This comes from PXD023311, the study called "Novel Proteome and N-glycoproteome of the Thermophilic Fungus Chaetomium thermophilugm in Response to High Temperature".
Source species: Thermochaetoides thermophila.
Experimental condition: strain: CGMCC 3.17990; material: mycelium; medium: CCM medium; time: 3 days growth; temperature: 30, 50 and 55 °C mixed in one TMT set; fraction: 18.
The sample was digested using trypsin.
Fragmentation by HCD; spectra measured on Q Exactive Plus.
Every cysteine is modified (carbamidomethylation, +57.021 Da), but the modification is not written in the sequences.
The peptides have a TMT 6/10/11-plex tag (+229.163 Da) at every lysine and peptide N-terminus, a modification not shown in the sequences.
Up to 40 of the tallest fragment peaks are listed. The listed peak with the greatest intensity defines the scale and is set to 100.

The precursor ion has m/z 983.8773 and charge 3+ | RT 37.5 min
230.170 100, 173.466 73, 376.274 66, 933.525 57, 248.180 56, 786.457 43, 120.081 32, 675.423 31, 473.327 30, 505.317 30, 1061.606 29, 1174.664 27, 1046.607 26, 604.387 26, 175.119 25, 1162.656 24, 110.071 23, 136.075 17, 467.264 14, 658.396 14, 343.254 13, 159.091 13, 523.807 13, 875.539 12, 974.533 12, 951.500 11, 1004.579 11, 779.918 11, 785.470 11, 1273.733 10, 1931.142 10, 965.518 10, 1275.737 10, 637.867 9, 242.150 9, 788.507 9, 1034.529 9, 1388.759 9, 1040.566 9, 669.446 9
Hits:
* IVTDGAFLQVDQSAITGESLAVEK	high
Mods: only the fixed ones
Molecular formula: C125[13C]8H219N29[15N]2O43
Calculated monoisotopic mass: 2948.6112 Da
Backbone bonds with an ion: 18 of 23
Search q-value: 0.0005
Taxon: Chaetomium thermophilum
Residues the ladder does not order: V2-D4, G5-A6, Q12-A14
Explained peaks: 120.081 = Imm-F; 230.170 = cleaved tag; 242.150 = int. LQ; 343.254 = b1; 376.274 = y1; 505.317 = y2; 604.387 = y3; 658.396 = b4; 675.423 = y4; 786.457 = b6; 788.507 = y5; 875.539 = y6; 933.525 = b7; 1004.579 = y7; 1046.607 = b8; 1061.606 = y8; 1162.656 = y9; 1174.664 = b9; 1273.733 = b10; 1275.737 = y10; 1388.759 = b11